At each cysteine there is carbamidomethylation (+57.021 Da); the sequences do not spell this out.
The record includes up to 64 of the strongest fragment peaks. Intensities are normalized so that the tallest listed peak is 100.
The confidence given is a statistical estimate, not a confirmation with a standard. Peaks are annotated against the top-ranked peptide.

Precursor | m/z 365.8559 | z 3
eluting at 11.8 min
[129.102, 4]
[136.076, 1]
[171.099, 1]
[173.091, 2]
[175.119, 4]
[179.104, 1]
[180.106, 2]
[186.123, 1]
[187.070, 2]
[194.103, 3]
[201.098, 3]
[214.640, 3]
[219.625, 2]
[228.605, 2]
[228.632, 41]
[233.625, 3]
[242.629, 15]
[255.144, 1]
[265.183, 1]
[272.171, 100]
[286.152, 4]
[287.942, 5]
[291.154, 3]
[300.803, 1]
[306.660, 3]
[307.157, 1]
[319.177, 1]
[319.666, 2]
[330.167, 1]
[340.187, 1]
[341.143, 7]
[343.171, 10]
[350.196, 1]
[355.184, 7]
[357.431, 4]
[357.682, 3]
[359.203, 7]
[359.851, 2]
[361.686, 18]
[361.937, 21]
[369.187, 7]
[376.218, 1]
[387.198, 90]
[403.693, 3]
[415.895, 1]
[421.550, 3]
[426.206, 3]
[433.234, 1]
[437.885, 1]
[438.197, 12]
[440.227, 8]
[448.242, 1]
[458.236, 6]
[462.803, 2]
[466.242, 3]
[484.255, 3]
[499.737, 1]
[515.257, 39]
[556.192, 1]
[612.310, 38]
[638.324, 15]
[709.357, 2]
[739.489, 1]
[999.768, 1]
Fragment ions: 175.119 (y1), 187.070 (internal AD), 194.103 (b3²⁺), 233.625 (b4-H2O²⁺), 242.629 (b4²⁺), 255.144 (y2-NH3), 272.171 (y2), 286.152 (b2), 291.154 (b5²⁺), 306.660 (y6²⁺), 319.666 (b6²⁺), 341.143 (internal PGAD), 355.184 (b7²⁺), 359.203 (a3), 359.851 (p-H2O³⁺), 369.187 (b3-H2O), 387.198 (b3), 403.693 (b8-H2O²⁺), 438.197 (internal PPGAD), 440.227 (y4-H2O), 458.236 (y4), 466.242 (b4-H2O), 484.255 (b4), 515.257 (y5), 612.310 (y6), 638.324 (b6), 709.357 (b7)
Top candidate: RETPPGADPR
Probability: 99%
Next best: -
Molecular formula: C45H74N16O16
Theoretical neutral mass: 1094.5469 Da

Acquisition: The sample: run type: standard. The data were collected using HCD fragmentation. The peptides are synthetic standards.